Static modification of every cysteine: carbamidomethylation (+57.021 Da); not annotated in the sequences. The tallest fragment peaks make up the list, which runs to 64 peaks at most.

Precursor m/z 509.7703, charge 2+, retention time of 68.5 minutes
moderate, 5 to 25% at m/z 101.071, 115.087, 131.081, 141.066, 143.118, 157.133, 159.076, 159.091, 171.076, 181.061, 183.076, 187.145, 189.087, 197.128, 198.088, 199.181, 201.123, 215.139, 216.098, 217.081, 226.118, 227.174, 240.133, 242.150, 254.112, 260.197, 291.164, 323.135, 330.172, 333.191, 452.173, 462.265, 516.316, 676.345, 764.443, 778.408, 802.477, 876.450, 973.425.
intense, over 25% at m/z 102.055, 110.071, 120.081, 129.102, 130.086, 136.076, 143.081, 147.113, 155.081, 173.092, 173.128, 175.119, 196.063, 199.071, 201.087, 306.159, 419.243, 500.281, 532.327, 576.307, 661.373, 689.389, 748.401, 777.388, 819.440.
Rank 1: AAVTCLLDR (90%)
Mods: only the fixed ones | Molecular formula: C42H75N13O14S | Calculated monoisotopic mass: 1017.5277 Da | From protein: DNA replication ATP-dependent helicase/nuclease DNA2 (Dna2, Q6ZQJ5) | Location: 542-550 | Neutral mass: 1017.526 Da
Fragment assignments:
* 175.119 = y1
* 516.316 = y4
* 676.345 = y5
* 777.388 = y6
* 143.081 = b2
* 242.150 = b3
* 115.087 = a2

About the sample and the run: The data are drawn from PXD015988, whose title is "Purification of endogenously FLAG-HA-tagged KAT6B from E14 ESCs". Sample species: Mus musculus. Recorded for this sample: strain: E14 embryonic stem cells; material: nuclear extract; genotype: endogenous N-terminal FLAG-HA-tagged Kat6b; treatment: FLAG affinity purification, bait KAT6B; extract: anti-FLAG pull-down eluate, in-gel trypsin digest. Digestion protease: trypsin. Run on Orbitrap Fusion Lumos, fragmented with HCD.